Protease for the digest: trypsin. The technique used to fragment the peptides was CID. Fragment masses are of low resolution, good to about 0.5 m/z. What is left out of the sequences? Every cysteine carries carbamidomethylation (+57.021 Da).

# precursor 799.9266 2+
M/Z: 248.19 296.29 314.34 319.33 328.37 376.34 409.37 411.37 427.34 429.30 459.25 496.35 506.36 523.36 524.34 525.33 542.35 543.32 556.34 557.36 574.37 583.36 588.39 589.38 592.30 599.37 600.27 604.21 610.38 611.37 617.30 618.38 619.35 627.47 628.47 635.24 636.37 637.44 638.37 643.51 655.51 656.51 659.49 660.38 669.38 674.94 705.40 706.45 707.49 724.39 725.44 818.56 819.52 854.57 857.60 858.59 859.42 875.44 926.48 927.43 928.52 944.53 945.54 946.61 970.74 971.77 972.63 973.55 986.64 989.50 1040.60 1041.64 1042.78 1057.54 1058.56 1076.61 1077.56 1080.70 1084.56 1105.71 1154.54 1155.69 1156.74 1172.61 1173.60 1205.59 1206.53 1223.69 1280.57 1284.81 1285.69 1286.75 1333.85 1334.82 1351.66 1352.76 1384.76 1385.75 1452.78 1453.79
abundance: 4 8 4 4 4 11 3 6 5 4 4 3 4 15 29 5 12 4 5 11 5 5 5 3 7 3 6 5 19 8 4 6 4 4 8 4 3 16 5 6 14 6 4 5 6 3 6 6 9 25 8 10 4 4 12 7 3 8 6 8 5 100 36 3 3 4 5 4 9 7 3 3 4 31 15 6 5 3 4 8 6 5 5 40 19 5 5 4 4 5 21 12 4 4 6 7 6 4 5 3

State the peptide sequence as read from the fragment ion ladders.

The precursor at m/z 799.9266, charge 2+, has a neutral mass of 1597.839 Da.

Start at 19.018 (water plus a proton) and follow the y series from the C-terminus:
y2 248.19: +229.17 = a gap consistent with D + N, or K/Q + T
y3 319.33: +71.14 = A
y4 376.34: +57.01 = G
y5 523.36: +147.02 = F
y6 610.38: +87.02 = S
y7 724.39: +114.01 = N
y9 944.53: +220.14 = a gap consistent with G + Y
y10 1057.54: +113.01 = L/I
y11 1172.61: +115.07 = D
y12 1285.69: +113.08 = L/I
y13 1384.76: +99.07 = V
Remaining mass between the last y ion and MH+: 214.09 = a gap consistent with D + V, or L/I + T

From the N-terminus, the b series, with one proton (1.007) as its origin:
b? 314.34: +313.33 = a gap, left open
b? 427.34: +113.00 = L/I
b? 542.35: +115.01 = D
b? 655.51: +113.16 = L/I
b? 818.56: +163.05 = Y
b? 989.50: +170.94 = a gap consistent with G + N
b? 1076.61: +87.11 = S
b? 1223.69: +147.08 = F
b? 1351.66: +127.97 = a gap consistent with K/Q, or A + G
b? 1452.78: +101.12 = T
From the last b ion to the whole peptide (MH+ - H2O): 128.06 = K/Q

Given the precursor mass, the b ion at 818.56 and the y ion at 724.39 break bonds that are 56.90 apart: G

Partial sequence: {214.09}VLDLYGNSFGAT(K/Q). Leu and Ile weigh the same, so both are written L.

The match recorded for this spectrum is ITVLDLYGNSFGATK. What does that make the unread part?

214.09 = IT (calculated 214.132)
The peptide's calculated mass is 1597.835 Da.

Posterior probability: 99%
Peaks accounted for: 944.53 = y9; 1172.61 = y11; 945.54 = y9 M+1; 1057.54 = y10; 524.34 = b5-H2O; 724.39 = y7; 1285.69 = y12; 1173.60 = y11 M+1; 610.38 = y6; 637.44 = b6-H2O; 523.36 = y5; 1058.56 = y10 M+1; 655.51 = b6; 857.60 = b8-H2O; 542.35 = b5; 1286.75 = y12 M+1; 376.34 = y4; 818.56 = b7; 707.49 = y7-NH3; 611.37 = y6 M+1; 927.43 = y9-NH3; 296.29 = b3-H2O; 725.44 = y7 M+1; 858.59 = b8-H2O M+1; 989.50 = b9; 656.51 = b6 M+1; 1351.66 = b13; 1384.76 = y13; 1076.61 = b10; 926.48 = y9-H2O; 1154.54 = y11-H2O; 928.52 = y9-NH3 M+1; 427.34 = b4; 972.63 = b9-NH3; 525.33 = b5-H2O M+1; 1205.59 = b11-H2O; 638.37 = b6-H2O M+1; 1452.78 = b14; 1077.56 = b10 M+1; 1206.53 = b11-H2O M+1; 506.36 = y5-NH3; 819.52 = b7 M+1; 1223.69 = b11; 319.33 = y3; 248.19 = y2; 543.32 = b5 M+1; 627.47 = a6; 1385.75 = y13 M+1; 973.55 = b9-NH3 M+1; 314.34 = b3; 1453.79 = b14 M+1; 409.37 = b4-H2O; 1040.60 = y10-NH3